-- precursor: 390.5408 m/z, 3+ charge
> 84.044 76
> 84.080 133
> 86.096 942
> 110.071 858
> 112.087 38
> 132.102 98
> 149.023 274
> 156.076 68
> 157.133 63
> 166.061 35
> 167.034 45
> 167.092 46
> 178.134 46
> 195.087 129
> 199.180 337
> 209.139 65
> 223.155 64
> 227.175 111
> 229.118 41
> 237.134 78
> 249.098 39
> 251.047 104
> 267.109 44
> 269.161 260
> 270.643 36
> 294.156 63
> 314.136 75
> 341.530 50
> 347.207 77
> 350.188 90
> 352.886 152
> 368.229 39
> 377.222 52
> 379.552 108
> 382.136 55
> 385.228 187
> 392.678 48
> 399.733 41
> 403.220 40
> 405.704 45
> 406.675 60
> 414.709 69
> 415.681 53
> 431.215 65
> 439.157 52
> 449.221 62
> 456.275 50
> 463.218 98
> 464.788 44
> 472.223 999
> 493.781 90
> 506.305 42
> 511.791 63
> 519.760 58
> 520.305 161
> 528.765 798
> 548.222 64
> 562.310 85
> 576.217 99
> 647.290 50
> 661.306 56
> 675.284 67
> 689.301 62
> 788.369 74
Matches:
1. LLDEHGHVHI [very high, 99%]
PTMs: none
Molecular formula: C52H80N16O15
Precursor mass error: +1.4 ppm
Share of listed intensity explained: 67%
Cleavages seen: 8 of 9
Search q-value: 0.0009
Measured neutral mass: 1168.601 Da
Residues the ladder does not order: G6-H7
Fragment ions: 472.22 [y8(2+)], 86.10 [L/I immonium], 110.07 [H immonium], 528.77 [y9(2+)], 199.18 [a2], 269.16 [y2], 195.09 [internal HG], 227.18 [b2], 132.10 [y1], 463.22 [y8-18(2+)], 350.19 [y6(2+)], 562.31 [y5], 237.13 [internal HV], 84.04 [E-18 immonium], 414.71 [y7(2+)], 431.22 [internal HGHV], 209.14 [internal HV-28], 294.16 [internal GHV], 519.76 [b9(2+)], 382.14 [internal DEH], 439.16 [internal DEHG], 167.09 [internal HG-28], 405.70 [y7-18(2+)], 267.11 [internal EH], 229.12 [internal LD], 368.23 [y3], 249.10 [internal EH-18]

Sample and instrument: The biological material was derived from Homo sapiens. Experimental condition: run type: fraction series; strain: SK-N-MC expressing HLA-A*02:01; material: cells; health: Ewing sarcoma; treatment: interferon gamma; dose: 100 IU/mL; time: 24 h; extract: HLA class I peptides (bb7.2 immunoprecipitation); fraction: 7. No protease digestion was performed before the peptides were measured. Instrument and fragmentation method: Orbitrap Fusion, HCD.